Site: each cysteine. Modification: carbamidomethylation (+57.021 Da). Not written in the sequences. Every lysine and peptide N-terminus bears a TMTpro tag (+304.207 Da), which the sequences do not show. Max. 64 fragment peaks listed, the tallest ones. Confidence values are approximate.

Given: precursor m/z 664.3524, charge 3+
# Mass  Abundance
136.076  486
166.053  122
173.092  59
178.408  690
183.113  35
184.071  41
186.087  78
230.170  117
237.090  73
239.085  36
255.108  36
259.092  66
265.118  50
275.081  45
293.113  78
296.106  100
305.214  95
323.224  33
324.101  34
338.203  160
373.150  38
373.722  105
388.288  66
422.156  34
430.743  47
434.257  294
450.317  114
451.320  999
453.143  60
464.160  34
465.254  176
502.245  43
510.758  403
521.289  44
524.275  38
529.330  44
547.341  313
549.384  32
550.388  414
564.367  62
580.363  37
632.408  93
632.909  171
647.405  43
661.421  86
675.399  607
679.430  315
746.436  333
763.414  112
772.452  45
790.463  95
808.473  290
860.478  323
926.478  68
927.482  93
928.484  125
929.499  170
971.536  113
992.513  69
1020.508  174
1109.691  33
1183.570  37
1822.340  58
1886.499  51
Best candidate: ELQANCYEEVK (prob. 99%)
Modifications: only the fixed ones
Chemical formula: C74[13C]14H141N17[15N]4O28S
Monoisotopic mass: 1990.0327 Da
Precursor mass error: +1.4 ppm
Share of listed intensity explained: 61%
Bond coverage: 10 of 10
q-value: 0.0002
Source protein: Cofilin-1 (CFL1, P23528)
Fragment matches: 136.076 is immonium Y | 186.087 is internal AN | 259.092 is internal EE | 265.118 is internal YE-CO | 275.081 is internal NC | 293.113 is internal YE | 296.106 is internal CY-CO | 305.214 is cleaved tag | 324.101 is internal CY | 422.156 is internal YEE | 434.257 is b(1) | 451.320 is y(1) | 453.143 is internal CYE | 529.330 is b(2)-H2O | 547.341 is b(2) | 550.388 is y(2) | 647.405 is a(3) | 661.421 is y(3)-H2O | 675.399 is b(3) | 679.430 is y(3) | 746.436 is b(4) | 790.463 is y(4)-H2O | 808.473 is y(4) | 860.478 is b(5) | 971.536 is y(5) | 992.513 is a(6) | 1020.508 is b(6) | 1183.570 is b(7)

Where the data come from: Species sampled: Homo sapiens. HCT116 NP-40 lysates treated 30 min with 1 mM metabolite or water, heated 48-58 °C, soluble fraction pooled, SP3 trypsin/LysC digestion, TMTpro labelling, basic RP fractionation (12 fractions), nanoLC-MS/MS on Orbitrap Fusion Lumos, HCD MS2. Recorded for this sample: strain: HCT116; material: cell lysate; extract: soluble fraction after 48-58 °C heat gradient; multiplexed treatments: water control, O-acetyl-ADP-ribose, ADP-ribose, nicotinamide, NAD, AMP (1 mM each). The sample was digested using trypsin. The spectra come from Orbitrap Fusion Lumos, and fragmentation was by HCD.